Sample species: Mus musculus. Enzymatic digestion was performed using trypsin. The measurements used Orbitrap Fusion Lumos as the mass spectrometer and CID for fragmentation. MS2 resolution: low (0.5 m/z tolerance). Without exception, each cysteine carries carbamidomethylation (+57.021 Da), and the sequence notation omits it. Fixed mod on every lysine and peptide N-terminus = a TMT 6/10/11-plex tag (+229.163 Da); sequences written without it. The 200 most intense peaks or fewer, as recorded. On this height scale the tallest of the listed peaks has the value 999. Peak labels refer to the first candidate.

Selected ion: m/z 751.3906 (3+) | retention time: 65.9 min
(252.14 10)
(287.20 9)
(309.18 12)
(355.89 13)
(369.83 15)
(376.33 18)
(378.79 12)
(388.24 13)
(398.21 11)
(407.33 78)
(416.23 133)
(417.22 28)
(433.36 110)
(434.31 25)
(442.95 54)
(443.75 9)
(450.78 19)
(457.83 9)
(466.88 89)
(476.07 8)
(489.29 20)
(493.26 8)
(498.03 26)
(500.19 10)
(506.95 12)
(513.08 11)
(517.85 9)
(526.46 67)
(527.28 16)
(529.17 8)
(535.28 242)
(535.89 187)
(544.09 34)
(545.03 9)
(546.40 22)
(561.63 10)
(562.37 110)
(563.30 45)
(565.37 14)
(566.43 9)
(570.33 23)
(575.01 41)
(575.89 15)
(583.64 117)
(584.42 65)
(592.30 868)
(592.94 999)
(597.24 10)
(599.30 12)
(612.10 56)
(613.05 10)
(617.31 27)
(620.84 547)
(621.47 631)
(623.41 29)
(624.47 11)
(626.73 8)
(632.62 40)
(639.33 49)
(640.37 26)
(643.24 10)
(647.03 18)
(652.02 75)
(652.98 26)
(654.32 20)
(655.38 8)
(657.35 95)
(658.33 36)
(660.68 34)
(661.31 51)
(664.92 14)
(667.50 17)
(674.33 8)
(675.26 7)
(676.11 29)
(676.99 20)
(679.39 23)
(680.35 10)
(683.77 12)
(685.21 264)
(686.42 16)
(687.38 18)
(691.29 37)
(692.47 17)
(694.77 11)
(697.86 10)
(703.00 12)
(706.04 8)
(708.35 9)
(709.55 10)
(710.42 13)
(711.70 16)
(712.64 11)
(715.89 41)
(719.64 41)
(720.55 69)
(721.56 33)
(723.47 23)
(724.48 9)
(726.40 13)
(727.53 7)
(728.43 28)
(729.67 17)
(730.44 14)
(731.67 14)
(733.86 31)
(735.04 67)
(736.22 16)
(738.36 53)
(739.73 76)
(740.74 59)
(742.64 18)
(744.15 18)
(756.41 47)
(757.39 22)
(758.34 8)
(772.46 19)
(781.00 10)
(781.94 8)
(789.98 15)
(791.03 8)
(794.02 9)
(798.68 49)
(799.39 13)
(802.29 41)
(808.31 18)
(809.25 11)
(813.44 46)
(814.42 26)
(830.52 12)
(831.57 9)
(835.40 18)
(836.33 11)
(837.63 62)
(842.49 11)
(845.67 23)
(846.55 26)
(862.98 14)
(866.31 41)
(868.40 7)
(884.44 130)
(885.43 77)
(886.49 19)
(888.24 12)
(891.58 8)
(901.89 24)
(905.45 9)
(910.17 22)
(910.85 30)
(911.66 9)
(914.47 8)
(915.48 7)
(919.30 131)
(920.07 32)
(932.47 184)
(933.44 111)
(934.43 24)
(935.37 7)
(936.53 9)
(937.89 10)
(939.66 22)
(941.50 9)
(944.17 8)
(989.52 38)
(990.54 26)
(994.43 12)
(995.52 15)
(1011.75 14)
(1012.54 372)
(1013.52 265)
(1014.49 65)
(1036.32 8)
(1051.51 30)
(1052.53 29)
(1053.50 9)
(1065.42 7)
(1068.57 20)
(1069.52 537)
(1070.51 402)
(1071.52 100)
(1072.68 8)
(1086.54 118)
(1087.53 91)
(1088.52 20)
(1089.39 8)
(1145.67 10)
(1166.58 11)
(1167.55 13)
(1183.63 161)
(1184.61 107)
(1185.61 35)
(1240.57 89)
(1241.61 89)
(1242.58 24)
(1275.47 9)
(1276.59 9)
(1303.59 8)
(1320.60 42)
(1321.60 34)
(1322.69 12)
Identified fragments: 433.36: y2 +GK, 562.37: y3 +E, 691.29: y4 +E, 932.47: y7 +PSG, 466.88: y7^2, 989.52: y8 +G, 1086.54: y9 +P, 1183.63: y10 +P, 592.30: y10^2, 1240.57: y11 +G, 620.84: y11^2, 685.21: y12^2 +Q, 720.55: y13^2 +A, 919.30: y18^2, 416.23: b2 +GE, 570.33: b4 +PG, 657.35: b5 +S, 756.41: b6 +V, 813.44: b7 +G, 884.44: b8 +A, 1012.54: b9 +Q, 1069.52: b10 +G, 535.28: b10^2, 1320.60: b13 +PPG, 1068.57: y9-H2O, 639.33: b5-H2O, 738.36: b6-H2O, 1051.51: b10-H2O, 417.22: b2 M+1, 434.31: y2 M+1, 563.30: y3 M+1, 640.37: b5-H2O M+1, 658.33: b5 M+1, 692.47: y4 M+1, 757.39: b6 M+1, 814.42: b7 M+1, 885.43: b8 M+1, 933.44: y7 M+1, 990.54: y8 M+1, 1013.52: b9 M+1, 1070.51: b10 M+1, 1087.53: y9 M+1, 1184.61: y10 M+1, 1321.60: b13 M+1
Best match: GEPGSVGAQGPPGPSGEEGK
Probability correct: 99%
Modifications: only the fixed ones; Chemical formula: C90[13C]8H156N24[15N]2O34; Bonds covered: 14 of 19; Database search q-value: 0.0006; Protein's organism: Mus musculus; Observed mass: 2251.150 Da; Order not fixed by the main ion series: G1-E2, P3-G4, P14-G16, G19-K20